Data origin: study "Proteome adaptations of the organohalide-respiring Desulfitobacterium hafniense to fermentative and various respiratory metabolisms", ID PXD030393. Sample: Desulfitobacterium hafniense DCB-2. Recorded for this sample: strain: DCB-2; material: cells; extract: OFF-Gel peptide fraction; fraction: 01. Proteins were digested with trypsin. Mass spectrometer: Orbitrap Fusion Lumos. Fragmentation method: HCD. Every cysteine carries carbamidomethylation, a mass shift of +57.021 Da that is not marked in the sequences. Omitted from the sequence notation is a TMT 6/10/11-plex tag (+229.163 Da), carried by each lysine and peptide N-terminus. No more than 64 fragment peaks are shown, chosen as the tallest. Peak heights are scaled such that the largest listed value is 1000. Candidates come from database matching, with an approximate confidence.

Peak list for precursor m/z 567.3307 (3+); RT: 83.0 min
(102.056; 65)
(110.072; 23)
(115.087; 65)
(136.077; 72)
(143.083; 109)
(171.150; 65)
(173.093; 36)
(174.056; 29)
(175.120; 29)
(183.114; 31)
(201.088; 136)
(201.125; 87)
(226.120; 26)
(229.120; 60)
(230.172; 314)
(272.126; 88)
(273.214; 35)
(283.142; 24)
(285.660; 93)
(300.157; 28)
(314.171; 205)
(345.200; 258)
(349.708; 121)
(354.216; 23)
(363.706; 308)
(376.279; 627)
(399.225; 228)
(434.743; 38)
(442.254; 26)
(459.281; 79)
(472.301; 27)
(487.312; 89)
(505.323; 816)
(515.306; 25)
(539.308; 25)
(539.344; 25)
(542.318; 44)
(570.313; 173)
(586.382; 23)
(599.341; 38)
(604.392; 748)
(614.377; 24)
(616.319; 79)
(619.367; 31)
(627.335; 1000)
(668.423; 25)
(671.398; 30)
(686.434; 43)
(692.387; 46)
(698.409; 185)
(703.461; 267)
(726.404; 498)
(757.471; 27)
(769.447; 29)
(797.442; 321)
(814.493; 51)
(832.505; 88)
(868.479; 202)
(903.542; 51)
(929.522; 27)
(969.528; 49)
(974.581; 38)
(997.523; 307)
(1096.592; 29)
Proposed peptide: DPQGVAAQ[Deamidated]VVEK (confidence 99%)
Modified residues: deamidation on Q8; Formula: C69[13C]8H128N16[15N]2O24; Precursor error: +8.5 ppm; Explained intensity: 83%; Bond coverage: 11 of 11; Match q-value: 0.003; From protein: Electron transfer flavoprotein small subunit (Dhaf_2776, B8FX81); Organism: Desulfitobacterium hafniense; Precursor neutral mass: 1698.970 Da; Residues the ladder does not order: none
Identified fragments:
(102.056; 65) Imm-E
(110.072; 23) ?
(115.087; 65) internal-AA-CO
(136.077; 72) ?
(143.083; 109) internal-AA
(171.150; 65) ?
(173.093; 36) internal-AQ[Deamidated]-CO
(174.056; 29) ?
(175.120; 29) ?
(183.114; 31) ?
(201.088; 136) internal-AQ[Deamidated]
(201.125; 87) internal-Q[Deamidated]V-CO
(226.120; 26) internal-PQ
(229.120; 60) internal-Q[Deamidated]V
(230.172; 314) whole tag
(272.126; 88) internal-AAQ[Deamidated]
(273.214; 35) ?
(283.142; 24) internal-PQG
(285.660; 93) ?
(300.157; 28) internal-AQ[Deamidated]V
(314.171; 205) ?
(345.200; 258) b1
(349.708; 121) ?
(354.216; 23) ?
(363.706; 308) ?
(376.279; 627) y1
(399.225; 228) internal-AQ[Deamidated]VV
(434.743; 38) ?
(442.254; 26) b2
(459.281; 79) ?
(472.301; 27) ?
(487.312; 89) y2-H2O
(505.323; 816) y2
(515.306; 25) ?
(539.308; 25) ?
(539.344; 25) ?
(542.318; 44) a3
(570.313; 173) b3
(586.382; 23) y3-H2O
(599.341; 38) a4
(604.392; 748) y3
(614.377; 24) ?
(616.319; 79) ?
(619.367; 31) ?
(627.335; 1000) b4
(668.423; 25) ?
(671.398; 30) ?
(686.434; 43) y4-NH3
(692.387; 46) ?
(698.409; 185) a5
(703.461; 267) y4
(726.404; 498) b5
(757.471; 27) ?
(769.447; 29) a6
(797.442; 321) b6
(814.493; 51) y5-H2O
(832.505; 88) y5
(868.479; 202) b7
(903.542; 51) y6
(929.522; 27) ?
(969.528; 49) a8
(974.581; 38) y7
(997.523; 307) b8
(1096.592; 29) b9